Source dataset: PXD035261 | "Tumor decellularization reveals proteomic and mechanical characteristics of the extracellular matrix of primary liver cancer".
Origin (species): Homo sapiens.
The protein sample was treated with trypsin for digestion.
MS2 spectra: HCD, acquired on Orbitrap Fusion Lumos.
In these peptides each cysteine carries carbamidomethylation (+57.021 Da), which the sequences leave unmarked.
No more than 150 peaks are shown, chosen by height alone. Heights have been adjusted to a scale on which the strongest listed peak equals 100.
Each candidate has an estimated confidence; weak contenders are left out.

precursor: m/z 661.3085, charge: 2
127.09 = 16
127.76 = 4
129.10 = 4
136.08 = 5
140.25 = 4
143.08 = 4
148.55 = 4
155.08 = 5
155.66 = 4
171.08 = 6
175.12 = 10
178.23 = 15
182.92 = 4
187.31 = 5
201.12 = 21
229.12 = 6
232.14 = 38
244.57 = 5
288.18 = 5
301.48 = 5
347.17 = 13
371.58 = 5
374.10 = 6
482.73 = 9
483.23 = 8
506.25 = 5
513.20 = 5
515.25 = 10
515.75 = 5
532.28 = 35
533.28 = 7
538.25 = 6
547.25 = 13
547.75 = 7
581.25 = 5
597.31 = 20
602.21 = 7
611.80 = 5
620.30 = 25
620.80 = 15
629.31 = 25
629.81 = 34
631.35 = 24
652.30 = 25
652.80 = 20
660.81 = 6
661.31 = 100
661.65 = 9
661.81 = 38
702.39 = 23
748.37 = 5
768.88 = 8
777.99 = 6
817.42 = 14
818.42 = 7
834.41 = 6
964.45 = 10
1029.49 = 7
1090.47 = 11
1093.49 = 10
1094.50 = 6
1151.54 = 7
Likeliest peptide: EVEM[Oxidation]DAVGKDGR (prob. 99%)
PTMs: oxidation on M4
Monoisotopic mass: 1320.5980 Da
Backbone bonds with an ion: 9 of 11
Residues whose order the peaks leave open: E1-V2, G8-K9
Matched peaks: 175.12 y1 | 201.12 a2 | 229.12 b2 | 232.14 y2 | 347.17 y3 | 482.73 y9^2 | 483.23 y9^2 iso1 | 515.25 y5-NH3 | 532.28 y5 | 533.28 y5 iso1 | 547.25 y10^2 | 547.75 y10^2 iso1 | 602.21 b5-H2O | 629.31 p-CH4SO^2 | 629.81 p-CH4SO^2 iso1 | 631.35 y6 | 652.30 p-H2O^2 | 652.80 p-H2O^2 iso1 | 661.31 p^2 | 661.81 p^2 iso1 | 702.39 y7 | 817.42 y8 | 818.42 y8 iso1 | 964.45 y9 | 1029.49 y10-CH4SO | 1090.47 b10 | 1093.49 y10 | 1094.50 y10 iso1